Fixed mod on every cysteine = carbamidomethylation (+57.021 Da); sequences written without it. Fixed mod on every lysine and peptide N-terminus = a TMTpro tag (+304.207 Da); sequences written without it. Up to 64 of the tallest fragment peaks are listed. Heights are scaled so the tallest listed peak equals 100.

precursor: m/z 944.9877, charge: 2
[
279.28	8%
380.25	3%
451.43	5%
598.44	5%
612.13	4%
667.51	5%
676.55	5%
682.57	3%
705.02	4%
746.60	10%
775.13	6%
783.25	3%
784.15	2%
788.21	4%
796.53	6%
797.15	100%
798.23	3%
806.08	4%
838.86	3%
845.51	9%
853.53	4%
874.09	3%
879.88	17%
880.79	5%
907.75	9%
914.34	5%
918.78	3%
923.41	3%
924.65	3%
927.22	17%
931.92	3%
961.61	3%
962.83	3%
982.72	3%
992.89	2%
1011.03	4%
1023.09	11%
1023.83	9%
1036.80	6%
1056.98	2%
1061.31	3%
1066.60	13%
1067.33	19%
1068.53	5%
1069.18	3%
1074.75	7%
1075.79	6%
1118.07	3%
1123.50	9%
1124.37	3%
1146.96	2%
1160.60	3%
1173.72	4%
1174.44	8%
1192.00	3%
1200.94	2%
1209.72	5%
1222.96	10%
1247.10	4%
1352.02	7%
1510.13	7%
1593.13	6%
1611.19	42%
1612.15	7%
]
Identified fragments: 279.28 y_2 +PY; 380.25 y_3 +T; 667.51 y_6 +EGT; 853.53 y_7 +W; 982.72 y_8 +E; 907.75 b_5; 1036.80 b_6 +E; 1222.96 b_7 +W; 1352.02 b_8 +E; 1510.13 b_10 +GT; 1611.19 b_11 +T; 1593.13 b_11-H2O; 879.88 a_5; 1612.15 b_11 isotope
Candidate: VQYLVEWEGTTPY (prob. 0.99)
Modified residues: only the fixed ones; Molecular formula: C83[13C]7H130N16[15N]2O26; Intensity explained: 27%; Backbone bonds with an ion: 6 of 12; From protein: PHD finger protein 19 (PHF19, Q5T6S3); Location: 568-580; Precursor neutral mass: 1887.961 Da

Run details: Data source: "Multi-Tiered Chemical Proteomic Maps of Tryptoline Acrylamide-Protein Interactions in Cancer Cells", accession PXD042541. The sample under study is from Homo sapiens. The sample: strain: Ramos; material: cells. Peptides were generated by digestion with trypsin. Dissociation method: CID. Fragment masses are of low resolution, good to about 0.5 m/z.